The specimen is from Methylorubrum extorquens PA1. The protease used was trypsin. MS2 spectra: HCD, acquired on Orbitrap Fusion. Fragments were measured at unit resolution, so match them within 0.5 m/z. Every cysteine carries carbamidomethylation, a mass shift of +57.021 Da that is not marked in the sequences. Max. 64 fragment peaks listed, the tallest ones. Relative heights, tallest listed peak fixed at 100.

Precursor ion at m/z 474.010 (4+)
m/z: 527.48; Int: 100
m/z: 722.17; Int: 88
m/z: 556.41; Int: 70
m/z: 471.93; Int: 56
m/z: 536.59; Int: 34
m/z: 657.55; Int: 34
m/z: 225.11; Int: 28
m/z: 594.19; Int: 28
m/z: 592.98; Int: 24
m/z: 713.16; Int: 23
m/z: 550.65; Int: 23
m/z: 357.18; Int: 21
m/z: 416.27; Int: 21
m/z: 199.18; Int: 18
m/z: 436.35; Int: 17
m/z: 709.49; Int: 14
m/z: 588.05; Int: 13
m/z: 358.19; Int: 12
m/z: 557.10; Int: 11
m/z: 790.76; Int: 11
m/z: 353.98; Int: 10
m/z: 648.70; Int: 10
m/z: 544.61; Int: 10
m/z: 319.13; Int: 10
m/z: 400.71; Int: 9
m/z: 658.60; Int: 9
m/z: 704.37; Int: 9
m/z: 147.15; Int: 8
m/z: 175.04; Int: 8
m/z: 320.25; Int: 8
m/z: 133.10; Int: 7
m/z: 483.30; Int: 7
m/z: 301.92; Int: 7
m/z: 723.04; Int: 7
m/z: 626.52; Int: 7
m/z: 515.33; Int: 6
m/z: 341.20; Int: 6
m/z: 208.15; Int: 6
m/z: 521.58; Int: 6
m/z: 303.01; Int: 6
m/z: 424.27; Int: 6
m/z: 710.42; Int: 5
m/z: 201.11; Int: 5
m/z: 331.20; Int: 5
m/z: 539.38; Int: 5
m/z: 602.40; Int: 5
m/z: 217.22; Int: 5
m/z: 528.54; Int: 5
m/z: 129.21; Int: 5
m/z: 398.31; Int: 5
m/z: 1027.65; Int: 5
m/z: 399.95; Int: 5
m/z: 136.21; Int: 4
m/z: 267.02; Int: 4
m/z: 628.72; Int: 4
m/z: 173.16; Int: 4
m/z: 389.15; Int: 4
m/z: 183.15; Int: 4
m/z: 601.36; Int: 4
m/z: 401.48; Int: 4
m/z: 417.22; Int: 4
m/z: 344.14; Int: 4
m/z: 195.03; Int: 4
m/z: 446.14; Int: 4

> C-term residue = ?
Arginine (R)

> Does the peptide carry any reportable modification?
None.

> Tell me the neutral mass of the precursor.
Result 1892.011 Da; calc: (m/z − 1.00728) × 4.

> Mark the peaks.
y1+ 175.04, y4+ 416.27, y7++ 400.71, y8++ 436.35, y9++ 471.93, y10++ 536.59, y11++ 592.98, y12++ 657.55, y13++ 722.17, y14++ 790.76, y15+++ 556.41, y16+++ 594.19, b6+ 709.49, y4-H2O+ 398.31, a2+ 199.18, y14+++ or y10-H2O++ 527.48, y4+ isotope 417.22, b6+ isotope 710.42

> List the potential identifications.
LLSHEELEAALRDIGAR - 99%